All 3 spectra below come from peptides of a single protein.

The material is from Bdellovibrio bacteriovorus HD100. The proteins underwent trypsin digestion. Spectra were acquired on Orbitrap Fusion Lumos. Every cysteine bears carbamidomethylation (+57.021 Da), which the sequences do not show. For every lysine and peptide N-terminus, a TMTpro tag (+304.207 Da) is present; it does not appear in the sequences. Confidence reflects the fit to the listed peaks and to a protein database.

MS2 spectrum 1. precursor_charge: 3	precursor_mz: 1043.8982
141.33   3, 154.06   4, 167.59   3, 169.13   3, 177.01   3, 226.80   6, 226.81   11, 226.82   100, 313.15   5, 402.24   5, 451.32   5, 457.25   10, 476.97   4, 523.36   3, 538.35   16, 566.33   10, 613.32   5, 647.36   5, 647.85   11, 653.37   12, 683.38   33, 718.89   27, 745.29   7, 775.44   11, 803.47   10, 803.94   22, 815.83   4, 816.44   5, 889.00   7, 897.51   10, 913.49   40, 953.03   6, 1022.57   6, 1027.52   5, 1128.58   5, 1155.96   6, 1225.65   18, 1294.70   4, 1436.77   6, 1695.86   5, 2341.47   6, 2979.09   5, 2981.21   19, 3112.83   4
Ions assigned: y1 +K (451.32) | y2 +S (538.35) | y3 +D (653.37) | y4 +Y (816.44) | y5 +P (913.49) | y5^2 (457.25) | y6 +N (1027.52) | y7 +T (1128.58) | y8 +P (1225.65) | y8^2 (613.32) | b5 (803.47) | b5^2 (402.24) | b8^2 +QTV (566.33) | b9 +Y (1294.70) | b9^2 (647.85) | b10^2 +A (683.38) | b11 +A (1436.77) | b11^2 (718.89) | b12^2 +L (775.44) | b13^2 +G (803.94) | b15^2 +LG (889.00) | b16^2 +Q (953.03) | int(PTN) (313.15)
Likeliest peptide: RGAVDQTVYAALGLGQPTNPYDSK
Match probability: 99%

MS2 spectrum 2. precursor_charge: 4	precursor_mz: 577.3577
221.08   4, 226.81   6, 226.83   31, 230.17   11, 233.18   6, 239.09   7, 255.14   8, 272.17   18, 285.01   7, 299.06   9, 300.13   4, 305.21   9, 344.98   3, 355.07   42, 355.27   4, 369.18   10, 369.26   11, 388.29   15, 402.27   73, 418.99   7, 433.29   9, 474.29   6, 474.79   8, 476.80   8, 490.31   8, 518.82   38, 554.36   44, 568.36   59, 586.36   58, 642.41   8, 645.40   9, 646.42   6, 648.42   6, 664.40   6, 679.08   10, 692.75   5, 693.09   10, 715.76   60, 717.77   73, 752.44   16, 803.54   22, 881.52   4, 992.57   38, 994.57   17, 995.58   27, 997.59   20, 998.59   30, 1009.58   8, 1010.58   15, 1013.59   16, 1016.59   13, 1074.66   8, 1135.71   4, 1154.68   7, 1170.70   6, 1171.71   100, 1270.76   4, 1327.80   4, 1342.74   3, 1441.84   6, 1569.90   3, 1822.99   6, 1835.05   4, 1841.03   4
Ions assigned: y2 +PR (272.17) | y4 +VK (803.54) | y4^2 (402.27) | y7 +GVD (1074.66) | y8 +P (1171.71) | y8^2 (586.36) | y10 +GV (1327.80) | y10^2 (664.40) | y11 +N (1441.84) | y12 +Q (1569.90) | b1^2 +K (369.26) | b2^2 +Q (433.29) | b3^2 +N (490.31) | b4^2 +G (518.82) | b5 +V (1135.71) | b5^2 (568.36) | b7^2 +PG (645.40) | b9^2 +VD (752.44) | b11^3 +VK (679.08) | y2-NH3 (255.14) | y8-NH3 (1154.68) | int(QNG) (300.13) | int(PGVD) (369.18) | whole tag (305.21)
Likeliest peptide: KQNGVPGVDVKPR
Match probability: 99%

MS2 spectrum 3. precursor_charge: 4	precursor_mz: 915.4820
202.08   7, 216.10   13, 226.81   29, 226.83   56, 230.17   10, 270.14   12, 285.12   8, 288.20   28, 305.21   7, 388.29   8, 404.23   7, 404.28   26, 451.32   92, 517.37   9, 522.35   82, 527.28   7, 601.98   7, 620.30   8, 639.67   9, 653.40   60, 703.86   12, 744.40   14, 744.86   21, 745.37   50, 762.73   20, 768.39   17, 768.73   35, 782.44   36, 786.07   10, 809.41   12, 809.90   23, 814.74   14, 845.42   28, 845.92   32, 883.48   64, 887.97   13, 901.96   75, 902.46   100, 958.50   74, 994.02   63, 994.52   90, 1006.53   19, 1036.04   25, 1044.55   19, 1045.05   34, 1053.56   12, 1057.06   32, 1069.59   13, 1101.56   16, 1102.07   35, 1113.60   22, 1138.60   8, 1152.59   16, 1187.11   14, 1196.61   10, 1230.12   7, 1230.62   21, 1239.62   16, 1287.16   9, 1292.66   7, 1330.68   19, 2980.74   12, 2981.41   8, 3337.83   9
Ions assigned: y1 +K (451.32) | y2 +A (522.35) | y3 +M (653.40) | y4 +E (782.44) | y5 +T (883.48) | y7 +SV (1069.59) | b1 +V (404.28) | b2 +I (517.37) | b10^2 (703.86) | b12^2 +PD (809.90) | b13^2 +A (845.42) | b14^2 +I (901.96) | b15^2 +I (958.50) | b16^2 +A (994.02) | b17^2 +T (1044.55) | b18^2 +N (1101.56) | b17-NH3^2 (1036.04) | b21-H2O^2 (1230.12) | int(TN) (216.10) | whole tag (305.21) | b13^2+i (845.92) | b14^2+i (902.46) | b16^2+i (994.52) | b17^2+i (1045.05) | b18^2+i (1102.07)
Likeliest peptide: VIGECAGQMRPDAIIATNTSSLSVTEMAK
Match probability: 99%

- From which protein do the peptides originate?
  enoyl-CoA hydratase (Bd1836, Q6MM12).

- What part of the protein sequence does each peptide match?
  KQNGVPGVDVKPR (304-316), VIGECAGQMRPDAIIATNTSSLSVTEMAK (415-443), RGAVDQTVYAALGLGQPTNPYDSK (601-624).

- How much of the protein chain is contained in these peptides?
  They cover 66 of 717 residues (9%).